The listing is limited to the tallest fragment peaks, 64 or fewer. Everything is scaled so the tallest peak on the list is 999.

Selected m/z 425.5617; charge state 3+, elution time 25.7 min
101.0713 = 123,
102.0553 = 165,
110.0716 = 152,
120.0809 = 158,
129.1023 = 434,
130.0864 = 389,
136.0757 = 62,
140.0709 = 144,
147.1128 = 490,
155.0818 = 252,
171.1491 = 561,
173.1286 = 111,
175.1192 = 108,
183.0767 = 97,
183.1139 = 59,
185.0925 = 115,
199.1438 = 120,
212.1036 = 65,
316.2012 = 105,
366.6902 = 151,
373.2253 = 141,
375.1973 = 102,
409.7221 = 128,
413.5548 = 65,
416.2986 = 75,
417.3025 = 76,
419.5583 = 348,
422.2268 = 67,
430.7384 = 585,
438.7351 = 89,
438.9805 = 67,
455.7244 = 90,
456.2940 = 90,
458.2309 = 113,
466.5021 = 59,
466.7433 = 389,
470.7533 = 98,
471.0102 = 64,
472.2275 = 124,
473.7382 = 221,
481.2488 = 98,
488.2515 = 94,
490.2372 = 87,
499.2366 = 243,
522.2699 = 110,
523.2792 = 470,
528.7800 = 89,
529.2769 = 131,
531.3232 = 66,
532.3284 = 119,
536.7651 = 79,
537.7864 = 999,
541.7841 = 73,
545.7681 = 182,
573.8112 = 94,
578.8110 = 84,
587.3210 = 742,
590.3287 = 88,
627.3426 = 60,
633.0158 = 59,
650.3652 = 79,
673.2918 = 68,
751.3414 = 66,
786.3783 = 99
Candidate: QTLNARDESIK, 99%
Modified residues: none
Molecular formula: C52H91N17O20
Theoretical neutral mass: 1273.6626 Da
Intensity explained: 28%
Cleavages seen: 4 of 10
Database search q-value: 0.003
Precursor neutral mass: 1273.663 Da
Residues whose order the peaks leave open: T2-L3, A5-I10
Explained peaks: 101.07 = a1; 102.06 = immonium E; 129.10 = y1-H2O; 130.09 = y1-NH3; 147.11 = y1; 212.10 = b2-H2O; 409.72 = y7++; 419.56 = parent-H2O+++; 455.72 = b8-H2O++; 458.23 = y8-NH3++; 466.74 = y8++; 499.24 = b9-H2O++; 573.81 = y10++

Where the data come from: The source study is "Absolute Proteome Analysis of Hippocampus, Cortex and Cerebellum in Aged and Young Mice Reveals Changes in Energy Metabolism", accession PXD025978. Species sampled: Mus musculus. The sample: strain: C57BL/10J; extract: SDS lysate, MED FASP LysC and trypsin digest. Enzyme: trypsin. Fragmentation: HCD; instrument: Q Exactive HF.